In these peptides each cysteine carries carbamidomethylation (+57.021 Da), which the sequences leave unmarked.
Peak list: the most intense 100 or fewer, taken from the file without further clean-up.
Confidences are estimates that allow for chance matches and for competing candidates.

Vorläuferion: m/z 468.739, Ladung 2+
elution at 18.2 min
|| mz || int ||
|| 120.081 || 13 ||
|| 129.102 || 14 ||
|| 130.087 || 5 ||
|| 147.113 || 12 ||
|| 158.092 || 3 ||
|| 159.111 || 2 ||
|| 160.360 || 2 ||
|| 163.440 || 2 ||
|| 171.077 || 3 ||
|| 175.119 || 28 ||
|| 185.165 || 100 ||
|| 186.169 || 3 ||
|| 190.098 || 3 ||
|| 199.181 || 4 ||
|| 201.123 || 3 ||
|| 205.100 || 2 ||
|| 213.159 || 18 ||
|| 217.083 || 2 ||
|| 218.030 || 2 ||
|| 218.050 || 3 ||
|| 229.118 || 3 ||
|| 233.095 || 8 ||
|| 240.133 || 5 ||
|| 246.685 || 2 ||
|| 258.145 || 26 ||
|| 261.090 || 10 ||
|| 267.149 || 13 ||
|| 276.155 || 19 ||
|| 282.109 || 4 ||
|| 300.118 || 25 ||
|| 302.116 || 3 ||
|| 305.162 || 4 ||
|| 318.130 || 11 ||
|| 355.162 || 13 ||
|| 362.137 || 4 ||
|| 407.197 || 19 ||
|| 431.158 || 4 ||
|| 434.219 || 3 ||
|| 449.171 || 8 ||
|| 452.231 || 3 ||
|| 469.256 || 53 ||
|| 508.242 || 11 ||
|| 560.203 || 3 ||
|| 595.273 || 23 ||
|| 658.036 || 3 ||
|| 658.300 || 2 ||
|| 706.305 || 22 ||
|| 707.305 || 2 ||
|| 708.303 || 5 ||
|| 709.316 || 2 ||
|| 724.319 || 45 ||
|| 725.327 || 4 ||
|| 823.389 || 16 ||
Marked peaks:
129.102 y1-H2O
130.087 y1-NH3
147.113 y1
185.165 a2
186.169 a2 iso1
201.123 internal VE-CO
205.100 internal TM-CO
213.159 b2
217.083 internal ES
229.118 internal VE
233.095 internal TM
258.145 y2-H2O
261.090 internal ME
276.155 y2
300.118 internal EST-H2O
318.130 internal EST
362.137 internal TME
407.197 y3
449.171 internal ESTM
508.242 y4
595.273 y5
706.305 y6-H2O
707.305 y6-H2O iso1
724.319 y6
725.327 y6 iso1
823.389 y7
Candidate sequences:
1. LVESTMEK - confident, 99%
Molecular formula: C39H69N9O15S | Theoretical neutral mass: 935.4634 Da | Share of listed intensity explained: 69% | Bond coverage: 7 of 7 | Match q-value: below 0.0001 | Observed mass: 935.463 Da | Residues whose order the peaks leave open: none

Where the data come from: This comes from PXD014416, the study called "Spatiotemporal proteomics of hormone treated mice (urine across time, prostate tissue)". The sample is from Mus musculus. The sample: material: prostate; treatment: untreated; time: 8 weeks. Digestion protease: trypsin. These are HCD spectra acquired on Q Exactive.